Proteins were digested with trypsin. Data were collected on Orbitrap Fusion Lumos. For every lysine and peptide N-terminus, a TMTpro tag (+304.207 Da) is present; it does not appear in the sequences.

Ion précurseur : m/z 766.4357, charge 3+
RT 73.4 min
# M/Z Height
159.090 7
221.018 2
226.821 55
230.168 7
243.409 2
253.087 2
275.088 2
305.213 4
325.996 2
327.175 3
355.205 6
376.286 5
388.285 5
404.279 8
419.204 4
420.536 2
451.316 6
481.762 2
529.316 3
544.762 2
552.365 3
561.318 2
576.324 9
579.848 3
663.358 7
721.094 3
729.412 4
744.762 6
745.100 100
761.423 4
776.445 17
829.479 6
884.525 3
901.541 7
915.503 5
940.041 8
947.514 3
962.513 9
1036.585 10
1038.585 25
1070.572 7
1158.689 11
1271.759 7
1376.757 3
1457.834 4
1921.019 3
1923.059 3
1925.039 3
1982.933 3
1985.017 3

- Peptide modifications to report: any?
  Yes. Mods: oxidation on M14.

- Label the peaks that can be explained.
  419.204 [y3] | 561.318 [y7 2+] | 761.423 [y10 2+] | 947.514 [y14 2+] | 404.279 [b1] | 576.324 [b3] | 663.358 [b4] | 776.445 [b5] | 962.513 [b6] | 940.041 [b12 2+] | 355.205 [y3-CH4SO] | 901.541 [y5-CH4SO] | 529.316 [y7-CH4SO 2+] | 1271.759 [y9-CH4SO] | 1457.834 [y10-CH4SO] | 915.503 [y14-CH4SO 2+] | 376.286 [a1] | 745.100 [p-CH4SO 3+] | 159.090 [imm W] | 305.213 [whole tag]

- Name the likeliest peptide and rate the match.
  1. VGDSLWLTGVNKPM[+15.9949]R (0.99)

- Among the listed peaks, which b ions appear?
  b1, b3, b4, b5, b6 and b12.

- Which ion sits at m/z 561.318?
  The ion y7 2+ gives the peak at m/z 561.318; it corresponds to the last 7 residues (GVNKPMR), charge 2+.

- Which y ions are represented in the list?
  y3, y7, y10 and y14.